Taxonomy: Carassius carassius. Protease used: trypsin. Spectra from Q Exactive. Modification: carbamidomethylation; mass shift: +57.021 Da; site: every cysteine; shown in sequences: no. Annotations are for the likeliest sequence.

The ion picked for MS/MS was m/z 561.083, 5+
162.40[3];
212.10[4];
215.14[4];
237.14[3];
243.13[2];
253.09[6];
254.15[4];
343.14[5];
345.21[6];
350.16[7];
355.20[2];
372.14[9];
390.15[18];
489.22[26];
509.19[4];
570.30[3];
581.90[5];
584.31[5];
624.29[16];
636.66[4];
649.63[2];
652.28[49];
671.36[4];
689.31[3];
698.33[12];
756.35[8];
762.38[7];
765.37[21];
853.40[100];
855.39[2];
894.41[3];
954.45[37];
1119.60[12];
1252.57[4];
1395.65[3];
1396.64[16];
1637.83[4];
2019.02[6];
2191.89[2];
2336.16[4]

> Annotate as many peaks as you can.
212.10 = int. PN, 215.14 = int. TL, 237.14 = int. HV, 243.13 = int. LE, 253.09 = b2, 343.14 = int. PNM, 345.21 = y3, 350.16 = y6++, 355.20 = int. VTPG, 372.14 = b3-H2O, 390.15 = b3, 489.22 = b4, 509.19 = int. PGHGC, 624.29 = a5, 636.66 = y18+++, 652.28 = b5, 698.33 = y13++, 756.35 = y7, 762.38 = y14++, 765.37 = b6, 853.40 = y8, 894.41 = b7, 954.45 = y9, 1395.65 = y13, 2019.02 = y19-H2O

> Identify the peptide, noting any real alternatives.
#1 DHHVYLEGTLLKPNMVTPGHGCPTK - 99%